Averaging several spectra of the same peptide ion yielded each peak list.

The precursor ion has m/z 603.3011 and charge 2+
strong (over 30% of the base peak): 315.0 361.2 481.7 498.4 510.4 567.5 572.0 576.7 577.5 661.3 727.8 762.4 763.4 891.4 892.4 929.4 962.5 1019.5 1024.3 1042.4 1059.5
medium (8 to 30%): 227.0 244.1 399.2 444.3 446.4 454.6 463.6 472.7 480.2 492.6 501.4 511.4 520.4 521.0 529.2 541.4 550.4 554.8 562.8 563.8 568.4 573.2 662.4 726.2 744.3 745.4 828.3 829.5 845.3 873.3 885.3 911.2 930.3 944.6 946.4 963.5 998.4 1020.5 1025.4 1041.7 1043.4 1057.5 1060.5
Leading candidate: WGAETYHTLK
Conf.: 99%
Other candidates: -
Modified residues: none; Elemental formula: C56H80N14O16; Cleavages seen: 9 of 9; From protein: Enolase 1-1 (eno101, P40370); Position in protein: 185-194; Species: Schizosaccharomyces pombe; Order not shown by the fragments: none
Peaks accounted for:
244.1 b_2
315.0 b_3
361.2 y_3
444.3 b_4
446.4 y_7 2+
481.7 y_8 2+
498.4 y_4
510.4 y_9 2+
661.3 y_5
662.4 y_5 isotope
745.4 y_6-NH3
762.4 y_6
763.4 y_6 isotope
845.3 b_7
891.4 y_7
892.4 y_7 isotope
946.4 b_8
962.5 y_8
963.5 y_8 isotope
1019.5 y_9
1020.5 y_9 isotope
1059.5 b_9

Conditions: The sample derives from Schizosaccharomyces pombe. Acquired with CID fragmentation. Fragment tolerance: 0.5 m/z.